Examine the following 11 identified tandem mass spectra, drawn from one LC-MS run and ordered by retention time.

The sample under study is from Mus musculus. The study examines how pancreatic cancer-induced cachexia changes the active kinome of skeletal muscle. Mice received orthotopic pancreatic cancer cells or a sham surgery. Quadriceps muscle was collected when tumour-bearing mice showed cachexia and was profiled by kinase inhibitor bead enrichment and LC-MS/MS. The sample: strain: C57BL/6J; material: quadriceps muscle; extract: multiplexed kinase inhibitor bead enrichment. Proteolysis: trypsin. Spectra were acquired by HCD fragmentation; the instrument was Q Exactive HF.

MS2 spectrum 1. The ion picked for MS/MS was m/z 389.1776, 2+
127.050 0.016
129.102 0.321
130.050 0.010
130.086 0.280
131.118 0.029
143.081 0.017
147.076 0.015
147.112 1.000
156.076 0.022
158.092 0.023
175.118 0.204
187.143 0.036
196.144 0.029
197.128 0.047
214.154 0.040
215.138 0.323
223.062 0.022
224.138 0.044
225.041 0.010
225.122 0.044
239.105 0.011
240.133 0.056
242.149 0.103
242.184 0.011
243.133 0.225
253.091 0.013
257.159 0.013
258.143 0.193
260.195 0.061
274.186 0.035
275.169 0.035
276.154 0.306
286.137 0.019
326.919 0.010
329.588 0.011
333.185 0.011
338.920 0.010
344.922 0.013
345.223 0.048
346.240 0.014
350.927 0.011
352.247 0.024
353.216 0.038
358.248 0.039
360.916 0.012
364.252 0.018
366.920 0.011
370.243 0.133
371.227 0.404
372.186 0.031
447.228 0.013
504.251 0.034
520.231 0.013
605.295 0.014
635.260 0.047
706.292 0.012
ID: GDTGNTGR
Est. probability: 0.90
Theoretical neutral mass: 776.3413 Da
Bond coverage: 5 of 7
Organism: Mus musculus
Precursor neutral mass: 776.341 Da
Assigned peaks:
y1: 175.118
y3: 333.185
y4: 447.228
y5: 504.251
y6: 605.295
y1-NH3: 158.092

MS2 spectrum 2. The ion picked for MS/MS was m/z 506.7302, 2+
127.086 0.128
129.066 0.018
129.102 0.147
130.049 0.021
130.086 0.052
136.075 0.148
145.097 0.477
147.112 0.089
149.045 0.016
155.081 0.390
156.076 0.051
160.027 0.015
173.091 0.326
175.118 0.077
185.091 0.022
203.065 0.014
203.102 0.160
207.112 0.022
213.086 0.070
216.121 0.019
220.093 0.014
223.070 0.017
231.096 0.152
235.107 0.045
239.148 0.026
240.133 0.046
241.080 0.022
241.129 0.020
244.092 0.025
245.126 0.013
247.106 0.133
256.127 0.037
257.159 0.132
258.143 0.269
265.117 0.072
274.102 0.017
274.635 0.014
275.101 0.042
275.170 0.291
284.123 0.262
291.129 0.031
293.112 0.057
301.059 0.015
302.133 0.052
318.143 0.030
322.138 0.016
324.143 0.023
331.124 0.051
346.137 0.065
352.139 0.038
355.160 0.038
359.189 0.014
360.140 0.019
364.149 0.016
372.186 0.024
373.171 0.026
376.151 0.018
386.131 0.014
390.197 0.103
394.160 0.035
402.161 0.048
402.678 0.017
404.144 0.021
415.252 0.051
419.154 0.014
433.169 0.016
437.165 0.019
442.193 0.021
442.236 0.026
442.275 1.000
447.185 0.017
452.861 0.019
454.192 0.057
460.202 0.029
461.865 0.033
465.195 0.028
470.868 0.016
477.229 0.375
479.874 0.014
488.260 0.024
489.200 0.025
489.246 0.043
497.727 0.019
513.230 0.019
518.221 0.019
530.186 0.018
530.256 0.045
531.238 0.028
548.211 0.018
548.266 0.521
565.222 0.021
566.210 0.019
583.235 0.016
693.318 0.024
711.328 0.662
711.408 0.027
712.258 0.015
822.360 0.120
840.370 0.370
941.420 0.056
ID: ATEYASDQK
Est. probability: 0.99
Theoretical neutral mass: 1011.4509 Da
Bond coverage: 8 of 8
Organism: Mus musculus
Precursor neutral mass: 1011.446 Da
Assigned peaks:
y1: 147.112
y2: 275.170
y3: 390.197
y4: 477.229
y5: 548.266
y5^2+: 274.635
y6: 711.328
y7: 840.370
y8: 941.420
b2: 173.091
b3: 302.133
b4: 465.195
y1-H2O: 129.102
y1-NH3: 130.086
y2-H2O: 257.159
y2-NH3: 258.143
y3-H2O: 372.186
y3-NH3: 373.171
y4-NH3: 460.202
y5-H2O: 530.256
y5-NH3: 531.238
y6-H2O: 693.318
y7-H2O: 822.360
b2-H2O: 155.081
b3-H2O: 284.123
b4-H2O: 447.185
b5-H2O: 518.221
a2: 145.097
precursor-H2O^2+: 497.727
int(SD): 203.065
int(TE-CO): 203.102
int(YA-CO): 207.112
int(TE-H2O): 213.086
int(TE): 231.096
int(YA): 235.107
int(DQ): 244.092
int(EY-CO): 265.117
int(ASD): 274.102
int(EY-H2O): 275.101
int(EY): 293.112
int(YAS): 322.138
int(SDQ): 331.124
int(EYA-H2O): 346.137
int(EYA): 364.149
int(TEY-H2O): 376.151
int(TEY): 394.160
int(ASDQ): 402.161
int(YASD): 437.165
imm. Y: 136.075

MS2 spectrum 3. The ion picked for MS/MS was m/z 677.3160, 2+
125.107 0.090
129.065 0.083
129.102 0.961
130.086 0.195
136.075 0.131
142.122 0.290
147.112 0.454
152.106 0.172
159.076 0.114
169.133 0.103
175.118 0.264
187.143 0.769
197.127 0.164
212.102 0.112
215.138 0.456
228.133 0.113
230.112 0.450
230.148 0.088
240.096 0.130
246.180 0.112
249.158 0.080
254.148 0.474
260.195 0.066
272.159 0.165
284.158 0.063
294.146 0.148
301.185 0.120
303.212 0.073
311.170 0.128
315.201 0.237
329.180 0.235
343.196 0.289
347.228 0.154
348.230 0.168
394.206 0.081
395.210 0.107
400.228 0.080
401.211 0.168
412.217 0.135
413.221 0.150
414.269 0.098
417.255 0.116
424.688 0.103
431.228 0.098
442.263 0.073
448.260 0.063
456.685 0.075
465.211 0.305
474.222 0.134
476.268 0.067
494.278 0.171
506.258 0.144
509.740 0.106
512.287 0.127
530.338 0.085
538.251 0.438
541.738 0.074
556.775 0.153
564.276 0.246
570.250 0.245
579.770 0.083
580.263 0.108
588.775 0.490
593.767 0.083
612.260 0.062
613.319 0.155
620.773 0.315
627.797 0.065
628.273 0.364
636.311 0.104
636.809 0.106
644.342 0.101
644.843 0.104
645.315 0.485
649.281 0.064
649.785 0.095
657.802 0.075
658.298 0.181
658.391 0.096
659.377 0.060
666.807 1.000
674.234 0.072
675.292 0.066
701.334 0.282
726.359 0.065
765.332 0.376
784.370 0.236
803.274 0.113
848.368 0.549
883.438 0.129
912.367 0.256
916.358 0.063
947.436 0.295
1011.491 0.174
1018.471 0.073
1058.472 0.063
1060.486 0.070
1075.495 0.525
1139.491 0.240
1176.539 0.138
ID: LTGAVM(+15.99)HYGNM(+15.99)K
Est. probability: 0.99
Theoretical neutral mass: 1352.6217 Da
Bond coverage: 10 of 11
Precursor neutral mass: 1352.617 Da
Assigned peaks:
y1: 147.112
y2: 294.146
y4: 465.211
y5: 628.273
y6: 765.332
y7: 912.367
y7^2+: 456.685
y9^2+: 541.738
y10: 1139.491
y10^2+: 570.250
y11^2+: 620.773
b2: 215.138
b3: 272.159
b4: 343.196
b5: 442.263
b7: 726.359
b10: 1060.486
y1-H2O: 129.102
y1-NH3: 130.086
y2-CH4SO: 230.148
y4-CH4SO: 401.211
y5-CH4SO: 564.276
y6-CH4SO: 701.334
y7-CH4SO: 848.368
y7-CH4SO^2+: 424.688
y8-CH4SO: 947.436
y9-CH4SO: 1018.471
y9-CH4SO^2+: 509.740
y10-CH4SO: 1075.495
y10-CH4SO^2+: 538.251
y11-CH4SO: 1176.539
y11-CH4SO^2+: 588.775
y11-NH3^2+: 612.260
b2-H2O: 197.127
b3-H2O: 254.148
a2: 187.143
a4: 315.201
a5: 414.269
precursor-CH4SO^2+: 645.315
int(TGA-H2O): 212.102
int(GAV): 228.133
int(TGA): 230.112
int(TGAV): 329.180
imm. Y: 136.075

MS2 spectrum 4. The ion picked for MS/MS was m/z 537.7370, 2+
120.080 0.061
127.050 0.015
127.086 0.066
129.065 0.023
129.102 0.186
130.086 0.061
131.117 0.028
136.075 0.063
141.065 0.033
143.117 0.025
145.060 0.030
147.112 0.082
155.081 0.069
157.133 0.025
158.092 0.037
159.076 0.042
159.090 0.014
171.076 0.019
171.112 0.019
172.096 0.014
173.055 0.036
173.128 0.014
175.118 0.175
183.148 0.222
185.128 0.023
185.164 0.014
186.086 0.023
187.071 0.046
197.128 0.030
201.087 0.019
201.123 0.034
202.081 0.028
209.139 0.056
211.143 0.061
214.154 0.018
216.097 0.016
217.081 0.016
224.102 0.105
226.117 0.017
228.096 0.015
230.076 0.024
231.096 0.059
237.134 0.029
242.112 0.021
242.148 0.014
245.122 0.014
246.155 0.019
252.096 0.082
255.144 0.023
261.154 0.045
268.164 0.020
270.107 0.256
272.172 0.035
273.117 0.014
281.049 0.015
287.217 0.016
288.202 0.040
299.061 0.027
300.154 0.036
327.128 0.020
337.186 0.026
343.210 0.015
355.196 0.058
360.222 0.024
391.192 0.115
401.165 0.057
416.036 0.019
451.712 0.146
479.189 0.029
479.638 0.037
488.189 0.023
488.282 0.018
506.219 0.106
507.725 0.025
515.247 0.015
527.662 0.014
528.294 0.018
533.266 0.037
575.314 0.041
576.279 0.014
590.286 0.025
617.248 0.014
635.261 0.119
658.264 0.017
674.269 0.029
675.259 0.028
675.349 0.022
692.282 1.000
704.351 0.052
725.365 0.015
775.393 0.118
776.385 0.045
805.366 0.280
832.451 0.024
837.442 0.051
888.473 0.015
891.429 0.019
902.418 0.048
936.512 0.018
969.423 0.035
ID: DGPLGEDSER
Est. probability: 0.99
Theoretical neutral mass: 1073.4625 Da
Bond coverage: 7 of 9
Organism: Mus musculus
Precursor neutral mass: 1073.459 Da
Assigned peaks:
y1: 175.118
y3: 391.192
y4: 506.219
y5: 635.261
y6: 692.282
y7: 805.366
y8: 902.418
y8^2+: 451.712
b2: 173.055
b3: 270.107
y1-NH3: 158.092
y5-H2O: 617.248
y6-H2O: 674.269
y6-NH3: 675.259
b3-H2O: 252.096
a2: 145.060
a3: 242.112
int(GP-CO): 127.086
int(LG-CO): 143.117
int(GP): 155.081
int(GE-CO): 159.076
int(LG): 171.112
int(PL-CO): 183.148
int(GE): 187.071
int(PL): 211.143
int(SE): 217.081
int(GPL): 268.164
int(LGE): 300.154

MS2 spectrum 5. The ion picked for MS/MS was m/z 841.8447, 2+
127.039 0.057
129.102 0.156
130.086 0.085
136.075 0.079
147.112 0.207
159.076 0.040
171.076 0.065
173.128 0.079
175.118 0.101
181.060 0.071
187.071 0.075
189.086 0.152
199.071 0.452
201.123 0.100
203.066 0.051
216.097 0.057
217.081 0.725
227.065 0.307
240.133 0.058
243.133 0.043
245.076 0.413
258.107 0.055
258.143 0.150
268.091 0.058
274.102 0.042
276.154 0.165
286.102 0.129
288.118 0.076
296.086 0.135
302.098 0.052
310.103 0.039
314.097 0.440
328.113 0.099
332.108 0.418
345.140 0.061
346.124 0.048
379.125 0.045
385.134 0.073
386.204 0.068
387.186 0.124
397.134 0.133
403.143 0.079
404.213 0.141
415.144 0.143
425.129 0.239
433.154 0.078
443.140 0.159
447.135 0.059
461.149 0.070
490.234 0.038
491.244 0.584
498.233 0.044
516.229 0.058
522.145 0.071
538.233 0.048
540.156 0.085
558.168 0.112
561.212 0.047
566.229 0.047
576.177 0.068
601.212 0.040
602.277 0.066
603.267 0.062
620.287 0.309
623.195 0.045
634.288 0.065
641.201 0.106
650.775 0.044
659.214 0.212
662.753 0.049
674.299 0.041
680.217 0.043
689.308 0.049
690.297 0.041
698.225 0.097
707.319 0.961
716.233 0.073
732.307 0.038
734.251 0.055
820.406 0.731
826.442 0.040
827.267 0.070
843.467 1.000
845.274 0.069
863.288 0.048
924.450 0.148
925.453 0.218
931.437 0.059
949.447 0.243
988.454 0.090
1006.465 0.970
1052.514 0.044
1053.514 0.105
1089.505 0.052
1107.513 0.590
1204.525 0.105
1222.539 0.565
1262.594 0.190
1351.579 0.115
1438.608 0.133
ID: EDSEDTGELSESQEK
Est. probability: 0.99
Theoretical neutral mass: 1681.6802 Da
Bond coverage: 13 of 14
Organism: Mus musculus
Precursor neutral mass: 1681.675 Da
Assigned peaks:
y1: 147.112
y2: 276.154
y3: 404.213
y4: 491.244
y5: 620.287
y6: 707.319
y7: 820.406
y8: 949.447
y9: 1006.465
y10: 1107.513
y11: 1222.539
y12: 1351.579
y13: 1438.608
b2: 245.076
b3: 332.108
b4: 461.149
b5: 576.177
b7: 734.251
b8: 863.288
y1-H2O: 129.102
y1-NH3: 130.086
y2-H2O: 258.143
y3-H2O: 386.204
y3-NH3: 387.186
y5-H2O: 602.277
y6-H2O: 689.308
y6-NH3: 690.297
y8-H2O: 931.437
y9-H2O: 988.454
y10-H2O: 1089.505
y11-H2O: 1204.525
b2-H2O: 227.065
b3-H2O: 314.097
b4-H2O: 443.140
b5-H2O: 558.168
b6-H2O: 659.214
b7-H2O: 716.233
b8-H2O: 845.274
a2: 217.081
a4: 433.154
int(TG): 159.076
int(LS-CO): 173.128
int(GE): 187.071
int(LS): 201.123
int(DS): 203.066
int(SQ): 216.097
int(EL): 243.133
int(QE): 258.107
int(DTG): 274.102
int(TGE): 288.118
int(EDT-H2O): 328.113
int(ESQ): 345.140
int(EDT): 346.124
int(EDTG): 403.143
int(DSED): 447.135

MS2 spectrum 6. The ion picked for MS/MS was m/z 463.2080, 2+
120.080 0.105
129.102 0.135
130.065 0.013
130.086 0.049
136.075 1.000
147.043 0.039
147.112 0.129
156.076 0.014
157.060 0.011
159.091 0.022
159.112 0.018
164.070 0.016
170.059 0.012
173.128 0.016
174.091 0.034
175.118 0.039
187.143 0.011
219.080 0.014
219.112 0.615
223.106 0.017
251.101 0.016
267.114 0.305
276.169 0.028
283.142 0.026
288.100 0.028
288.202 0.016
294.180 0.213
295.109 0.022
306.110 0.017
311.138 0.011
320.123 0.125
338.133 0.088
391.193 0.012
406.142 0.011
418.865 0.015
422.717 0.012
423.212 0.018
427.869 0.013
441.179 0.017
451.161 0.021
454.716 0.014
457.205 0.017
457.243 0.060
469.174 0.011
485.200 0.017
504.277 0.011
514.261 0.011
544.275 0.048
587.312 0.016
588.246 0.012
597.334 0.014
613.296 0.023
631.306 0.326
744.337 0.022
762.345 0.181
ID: YMSSYFK
Est. probability: 0.99
Theoretical neutral mass: 924.4051 Da
Bond coverage: 6 of 6
Organism: Mus musculus
Precursor neutral mass: 924.401 Da
Assigned peaks:
y1: 147.112
y2: 294.180
y3: 457.243
y4: 544.275
y5: 631.306
y6: 762.345
b2: 295.109
b4: 469.174
y1-H2O: 129.102
y1-NH3: 130.086
y2-H2O: 276.169
y5-H2O: 613.296
y6-H2O: 744.337
b4-H2O: 451.161
a2: 267.114
a4: 441.179
int(MS): 219.080
int(SY-CO): 223.106
int(SY): 251.101
int(YF-CO): 283.142
int(MSS-H2O): 288.100
int(MSS): 306.110
int(YF): 311.138
int(SSY-H2O): 320.123
int(SSY): 338.133
int(SSYF): 485.200
imm. F: 120.080
imm. Y: 136.075

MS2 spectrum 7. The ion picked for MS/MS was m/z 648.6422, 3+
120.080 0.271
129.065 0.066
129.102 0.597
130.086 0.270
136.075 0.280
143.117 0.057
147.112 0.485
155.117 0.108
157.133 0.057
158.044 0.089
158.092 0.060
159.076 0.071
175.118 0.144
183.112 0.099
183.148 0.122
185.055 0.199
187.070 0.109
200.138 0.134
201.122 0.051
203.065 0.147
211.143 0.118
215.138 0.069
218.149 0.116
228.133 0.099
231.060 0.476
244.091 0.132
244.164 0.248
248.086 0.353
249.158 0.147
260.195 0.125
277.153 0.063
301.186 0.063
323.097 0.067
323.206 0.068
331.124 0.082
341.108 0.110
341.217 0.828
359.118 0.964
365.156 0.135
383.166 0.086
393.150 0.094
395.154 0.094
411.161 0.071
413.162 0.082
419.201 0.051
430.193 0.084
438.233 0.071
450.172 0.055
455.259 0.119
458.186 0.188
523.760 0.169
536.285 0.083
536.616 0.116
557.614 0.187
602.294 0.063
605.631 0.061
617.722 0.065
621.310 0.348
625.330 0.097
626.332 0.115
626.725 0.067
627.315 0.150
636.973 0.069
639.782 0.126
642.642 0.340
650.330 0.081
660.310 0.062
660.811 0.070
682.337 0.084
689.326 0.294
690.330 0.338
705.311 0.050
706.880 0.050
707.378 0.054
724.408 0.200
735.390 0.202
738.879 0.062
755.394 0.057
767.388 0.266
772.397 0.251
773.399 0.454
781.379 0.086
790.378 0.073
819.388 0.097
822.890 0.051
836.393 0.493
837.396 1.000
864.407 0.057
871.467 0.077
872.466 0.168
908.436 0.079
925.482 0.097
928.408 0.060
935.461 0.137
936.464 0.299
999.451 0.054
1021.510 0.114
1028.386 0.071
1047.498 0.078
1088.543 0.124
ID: EGSHGLSMLGRPDIEM(+15.99)AK
Est. probability: 0.85
Also possible: something else, probability 0.15
Theoretical neutral mass: 1942.9241 Da
Bond coverage: 10 of 17
Organism: Mus musculus
Precursor neutral mass: 1942.905 Da
Assigned peaks:
y1: 147.112
y2: 218.149
y7: 819.388
y12^2+: 682.337
y13^2+: 738.879
y14^2+: 767.388
y15^3+: 557.614
y17^3+: 605.631
b2: 187.070
b4: 411.161
b15^2+: 790.378
y1-H2O: 129.102
y1-NH3: 130.086
y2-H2O: 200.138
y2-NH3: 201.122
y3-CH4SO: 301.186
y6-NH3: 705.311
y7-CH4SO: 755.394
y13-CH4SO^2+: 706.880
y14-CH4SO^2+: 735.390
b4-H2O: 393.150
b5-H2O: 450.172
b13-H2O^2+: 660.310
b15-H2O^2+: 781.379
a2: 159.076
a4: 383.166
precursor-CH4SO^3+: 627.315
precursor-H2O^3+: 642.642
b13-H2O^2+ isotope: 660.811
y13-CH4SO^2+ isotope: 707.378
Likely co-fragmented peptide: DDQVFSM(+15.99)NPPK (2+, m/z 647.29): b2 231.060, y2 244.164, y3 341.217, b3 359.118, y4 455.259, b4 458.186, y5 602.294, y6 689.326, y7 836.393, y8 935.461

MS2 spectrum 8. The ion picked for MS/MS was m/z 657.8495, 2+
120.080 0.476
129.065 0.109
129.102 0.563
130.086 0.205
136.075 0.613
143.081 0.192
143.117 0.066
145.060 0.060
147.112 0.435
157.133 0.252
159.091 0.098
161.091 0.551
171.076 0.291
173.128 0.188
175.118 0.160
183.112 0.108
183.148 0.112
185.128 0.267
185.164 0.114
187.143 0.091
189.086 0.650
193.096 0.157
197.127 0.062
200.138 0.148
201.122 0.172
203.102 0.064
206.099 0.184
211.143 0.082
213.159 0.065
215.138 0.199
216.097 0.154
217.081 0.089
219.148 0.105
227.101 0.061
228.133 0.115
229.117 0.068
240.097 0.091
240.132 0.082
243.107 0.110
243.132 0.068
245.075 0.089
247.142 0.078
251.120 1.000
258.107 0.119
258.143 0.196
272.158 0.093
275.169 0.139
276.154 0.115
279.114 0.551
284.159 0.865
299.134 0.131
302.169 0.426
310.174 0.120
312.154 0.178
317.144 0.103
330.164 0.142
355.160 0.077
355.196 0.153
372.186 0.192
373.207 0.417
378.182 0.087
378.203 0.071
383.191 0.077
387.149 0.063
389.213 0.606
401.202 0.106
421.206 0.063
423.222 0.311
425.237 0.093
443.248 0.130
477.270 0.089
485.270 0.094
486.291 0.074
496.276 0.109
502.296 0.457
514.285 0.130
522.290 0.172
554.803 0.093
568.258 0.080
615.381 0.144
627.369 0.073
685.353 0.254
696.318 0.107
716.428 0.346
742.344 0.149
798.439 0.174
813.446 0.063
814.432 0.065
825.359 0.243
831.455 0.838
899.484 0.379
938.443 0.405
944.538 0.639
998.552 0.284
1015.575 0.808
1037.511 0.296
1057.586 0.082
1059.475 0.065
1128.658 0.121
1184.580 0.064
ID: TSQVTLYVFEK
Est. probability: 0.99
Theoretical neutral mass: 1313.6867 Da
Bond coverage: 9 of 10
Organism: Mus musculus
Precursor neutral mass: 1313.684 Da
Assigned peaks:
y1: 147.112
y2: 276.154
y3: 423.222
y4: 522.290
y5: 685.353
y6: 798.439
y7: 899.484
y8: 998.552
b2: 189.086
b3: 317.144
y1-H2O: 129.102
y1-NH3: 130.086
y2-H2O: 258.143
y9-H2O^2+: 554.803
b2-H2O: 171.076
b3-H2O: 299.134
a2: 161.091
int(TLY): 378.203
int(VTLY): 477.270
imm. F: 120.080
imm. Y: 136.075

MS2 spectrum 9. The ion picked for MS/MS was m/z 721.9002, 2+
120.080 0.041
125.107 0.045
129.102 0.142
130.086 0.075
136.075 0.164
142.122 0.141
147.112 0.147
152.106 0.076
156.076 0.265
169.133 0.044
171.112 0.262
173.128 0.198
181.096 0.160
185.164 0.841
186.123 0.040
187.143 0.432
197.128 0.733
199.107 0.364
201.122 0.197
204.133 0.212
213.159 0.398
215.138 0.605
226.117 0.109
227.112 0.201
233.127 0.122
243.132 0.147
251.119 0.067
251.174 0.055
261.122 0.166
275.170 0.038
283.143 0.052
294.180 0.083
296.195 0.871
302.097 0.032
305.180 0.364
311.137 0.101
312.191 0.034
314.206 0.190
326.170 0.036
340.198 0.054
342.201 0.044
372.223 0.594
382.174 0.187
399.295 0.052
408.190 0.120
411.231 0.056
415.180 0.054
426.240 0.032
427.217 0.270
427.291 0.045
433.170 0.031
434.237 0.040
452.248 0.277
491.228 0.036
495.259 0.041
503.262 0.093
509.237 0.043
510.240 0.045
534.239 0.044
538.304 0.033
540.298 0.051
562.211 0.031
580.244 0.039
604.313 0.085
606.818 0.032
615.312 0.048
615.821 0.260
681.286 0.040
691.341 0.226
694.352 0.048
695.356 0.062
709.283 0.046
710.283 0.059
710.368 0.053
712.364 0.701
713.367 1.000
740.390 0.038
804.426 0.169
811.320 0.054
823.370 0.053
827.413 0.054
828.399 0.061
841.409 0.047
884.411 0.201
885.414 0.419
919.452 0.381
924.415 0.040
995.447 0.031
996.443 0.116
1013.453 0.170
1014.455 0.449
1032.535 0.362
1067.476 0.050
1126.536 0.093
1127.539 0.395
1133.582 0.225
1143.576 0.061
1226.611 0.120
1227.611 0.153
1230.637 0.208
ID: VLPTIDLSTMPQK
Est. probability: 0.99
Theoretical neutral mass: 1441.7851 Da
Bond coverage: 11 of 12
Organism: Mus musculus
Precursor neutral mass: 1441.786 Da
Assigned peaks:
y1: 147.112
y2: 275.170
y3: 372.223
y4: 503.262
y5: 604.313
y6: 691.341
y7: 804.426
y8: 919.452
y9: 1032.535
y10: 1133.582
y11: 1230.637
y11^2+: 615.821
b2: 213.159
y1-H2O: 129.102
y1-NH3: 130.086
y11-H2O^2+: 606.818
a2: 185.164
int(LPT-H2O): 294.180
int(LPT): 312.191
int(IDL): 342.201
int(PTID): 427.217
int(PTIDL): 540.298
Likely co-fragmented peptide: LTVLEGDPYFTGK (2+, m/z 720.38): y2 204.133, b2 215.138, y3 305.180, b3 314.206, b4 427.291, y4 452.248, y5 615.312, y6 712.364, y8 884.411, y9 1013.453, y10 1126.536

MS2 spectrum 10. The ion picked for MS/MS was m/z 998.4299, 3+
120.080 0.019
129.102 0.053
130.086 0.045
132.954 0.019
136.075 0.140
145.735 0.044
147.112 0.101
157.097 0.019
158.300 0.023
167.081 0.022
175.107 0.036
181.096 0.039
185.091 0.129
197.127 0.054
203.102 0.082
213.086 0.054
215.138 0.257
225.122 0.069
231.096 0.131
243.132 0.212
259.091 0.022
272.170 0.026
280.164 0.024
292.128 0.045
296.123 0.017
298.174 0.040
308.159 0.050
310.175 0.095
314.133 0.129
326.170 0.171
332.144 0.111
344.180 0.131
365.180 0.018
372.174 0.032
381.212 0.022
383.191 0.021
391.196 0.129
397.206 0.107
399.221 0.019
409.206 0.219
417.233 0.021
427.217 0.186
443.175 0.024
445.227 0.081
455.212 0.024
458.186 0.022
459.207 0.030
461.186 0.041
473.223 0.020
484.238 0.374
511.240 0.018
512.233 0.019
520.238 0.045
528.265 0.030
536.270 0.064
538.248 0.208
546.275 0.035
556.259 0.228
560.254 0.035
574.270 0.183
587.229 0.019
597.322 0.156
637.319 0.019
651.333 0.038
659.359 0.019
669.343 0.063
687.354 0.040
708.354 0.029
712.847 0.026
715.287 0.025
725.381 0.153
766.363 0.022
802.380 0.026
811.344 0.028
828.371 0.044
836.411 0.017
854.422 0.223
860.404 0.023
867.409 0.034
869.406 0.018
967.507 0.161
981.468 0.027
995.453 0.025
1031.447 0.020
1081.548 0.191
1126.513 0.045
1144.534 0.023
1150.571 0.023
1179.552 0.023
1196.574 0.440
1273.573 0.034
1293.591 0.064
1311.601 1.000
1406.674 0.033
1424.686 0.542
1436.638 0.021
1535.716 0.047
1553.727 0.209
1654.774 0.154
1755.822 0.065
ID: YQEDFENM(+15.99)KDQIYFMQTETPEYK
Est. probability: 0.90
Theoretical neutral mass: 2992.2783 Da
Bond coverage: 11 of 22
Precursor neutral mass: 2992.268 Da
Assigned peaks:
y1: 147.112
y2: 310.175
y4: 536.270
y5: 637.319
y6: 766.363
y7: 867.409
y8: 995.453
y9: 1126.513
y10: 1273.573
y11: 1436.638
b2: 292.128
y1-H2O: 129.102
y1-NH3: 130.086
imm. F: 120.080
imm. Y: 136.075

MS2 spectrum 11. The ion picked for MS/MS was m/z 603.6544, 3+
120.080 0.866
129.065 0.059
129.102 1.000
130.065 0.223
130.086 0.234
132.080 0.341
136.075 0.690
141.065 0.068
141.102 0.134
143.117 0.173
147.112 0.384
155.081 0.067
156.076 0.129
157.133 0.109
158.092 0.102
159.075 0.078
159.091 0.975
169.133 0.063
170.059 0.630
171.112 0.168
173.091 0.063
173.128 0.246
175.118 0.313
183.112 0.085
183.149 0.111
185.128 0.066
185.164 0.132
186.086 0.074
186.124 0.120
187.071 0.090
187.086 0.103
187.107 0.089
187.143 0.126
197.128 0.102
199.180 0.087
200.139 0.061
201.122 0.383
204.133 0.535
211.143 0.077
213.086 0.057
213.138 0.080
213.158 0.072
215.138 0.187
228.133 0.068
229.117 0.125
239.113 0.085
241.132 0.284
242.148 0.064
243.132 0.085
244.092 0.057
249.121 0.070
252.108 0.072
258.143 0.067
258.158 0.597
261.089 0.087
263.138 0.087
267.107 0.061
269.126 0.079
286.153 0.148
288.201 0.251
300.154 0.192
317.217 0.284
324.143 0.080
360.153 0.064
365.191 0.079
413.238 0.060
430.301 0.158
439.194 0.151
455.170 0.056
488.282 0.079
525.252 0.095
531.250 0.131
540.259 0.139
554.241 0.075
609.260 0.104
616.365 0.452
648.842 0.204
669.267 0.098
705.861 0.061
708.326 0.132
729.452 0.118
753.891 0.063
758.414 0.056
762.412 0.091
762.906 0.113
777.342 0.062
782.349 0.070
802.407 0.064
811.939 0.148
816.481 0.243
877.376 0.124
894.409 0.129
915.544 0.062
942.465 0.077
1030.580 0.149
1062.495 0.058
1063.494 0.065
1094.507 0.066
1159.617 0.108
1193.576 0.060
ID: WVLNHEDVSLGELLGK
Est. probability: 0.99
Theoretical neutral mass: 1807.9468 Da
Bond coverage: 14 of 15
Organism: Mus musculus
Precursor neutral mass: 1807.941 Da
Assigned peaks:
y1: 147.112
y2: 204.133
y3: 317.217
y4: 430.301
y6: 616.365
y7: 729.452
y8: 816.481
y9: 915.544
y10: 1030.580
y11: 1159.617
y12^2+: 648.842
y13^2+: 705.861
y14^2+: 762.412
y15^2+: 811.939
b2: 286.153
b7: 894.409
y1-H2O: 129.102
y1-NH3: 130.086
y2-H2O: 186.124
y2-NH3: 187.107
y14-NH3^2+: 753.891
b7-NH3: 877.376
b7-NH3^2+: 439.194
b9-H2O: 1062.495
b9-NH3: 1063.494
a2: 258.158
int(SLG): 258.143
int(LGE): 300.154
int(LNH): 365.191
int(LGEL): 413.238
imm. W: 159.091